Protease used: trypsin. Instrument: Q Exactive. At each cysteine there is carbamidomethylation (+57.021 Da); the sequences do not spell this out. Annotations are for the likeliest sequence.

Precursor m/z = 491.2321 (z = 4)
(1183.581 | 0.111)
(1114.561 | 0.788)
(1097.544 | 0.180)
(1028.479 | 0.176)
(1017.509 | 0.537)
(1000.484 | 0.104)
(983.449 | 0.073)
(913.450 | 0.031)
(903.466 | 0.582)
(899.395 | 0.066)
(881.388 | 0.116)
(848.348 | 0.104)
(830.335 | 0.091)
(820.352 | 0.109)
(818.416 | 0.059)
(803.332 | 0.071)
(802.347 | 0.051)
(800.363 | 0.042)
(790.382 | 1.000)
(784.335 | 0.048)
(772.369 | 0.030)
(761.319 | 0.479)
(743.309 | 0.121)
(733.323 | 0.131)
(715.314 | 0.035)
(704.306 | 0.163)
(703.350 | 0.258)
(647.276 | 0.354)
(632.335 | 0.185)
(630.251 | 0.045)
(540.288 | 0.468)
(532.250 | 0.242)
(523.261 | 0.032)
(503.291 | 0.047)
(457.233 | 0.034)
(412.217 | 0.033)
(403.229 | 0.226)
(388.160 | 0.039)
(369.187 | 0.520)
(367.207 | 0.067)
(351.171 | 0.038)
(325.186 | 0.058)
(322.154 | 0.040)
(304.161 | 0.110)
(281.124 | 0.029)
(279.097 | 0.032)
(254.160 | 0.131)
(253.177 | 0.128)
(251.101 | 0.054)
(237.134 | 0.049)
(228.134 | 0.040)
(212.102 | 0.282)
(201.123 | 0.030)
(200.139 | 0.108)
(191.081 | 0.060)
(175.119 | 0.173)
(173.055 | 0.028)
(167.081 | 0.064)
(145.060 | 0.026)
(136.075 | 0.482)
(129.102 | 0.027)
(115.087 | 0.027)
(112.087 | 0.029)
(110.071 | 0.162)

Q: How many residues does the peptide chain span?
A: The peptide has 17 residues.

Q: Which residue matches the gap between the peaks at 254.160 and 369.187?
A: Observed difference: 115.027. Matching residue: aspartate (D). Residue mass: 115.027.

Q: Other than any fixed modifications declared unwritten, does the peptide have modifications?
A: No, none to report.

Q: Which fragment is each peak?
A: 175.12 y1 +R | 304.16 y2 +E | 403.23 y3 +V | 540.29 y4 +H | 703.35 y5 +Y | 790.38 y6 +S | 903.47 y7 +L | 1017.51 y8 +N | 1114.56 y9 +P | 254.16 b2 +RP | 369.19 b3 +D | 532.25 b4 +Y | 647.28 b5 +D | 761.32 b7 +GG | 848.35 b8 +S | 523.26 y4-NH3 | 772.37 y6-H2O | 1000.48 y8-NH3 | 1097.54 y9-NH3 | 1183.58 y10-H2O | 237.13 b2-NH3 | 630.25 b5-NH3 | 743.31 b7-H2O | 830.34 b8-H2O | 733.32 a7 | 820.35 a8 | 145.06 int(GS) | 173.06 int(DG) | 200.14 int(NL-CO) | 201.12 int(LS) | 212.10 int(PN) | 228.13 int(NL) | 251.10 int(SY) | 279.10 int(DY) | 325.19 int(PNL) | 388.16 int(SYH) | 412.22 int(SPNL) | 110.07 imm H | 112.09 imm R-NH3 | 136.08 imm Y

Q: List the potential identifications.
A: RPDYDGGSPNLSYHVER
Confidence: 0.99

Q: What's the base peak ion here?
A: m/z 790.382: y6, the last 6 residues (SYHVER), charge 1+.

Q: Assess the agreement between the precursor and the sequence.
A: The error is -1.8 ppm relative to the theoretical m/z of 491.2330.

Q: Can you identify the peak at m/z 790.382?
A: Ion: y6. m/z: 790.382. Corresponds to the last 6 residues (SYHVER), charge 1+.

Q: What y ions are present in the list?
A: y1, y2, y3, y4, y5, y6, y7, y8 and y9.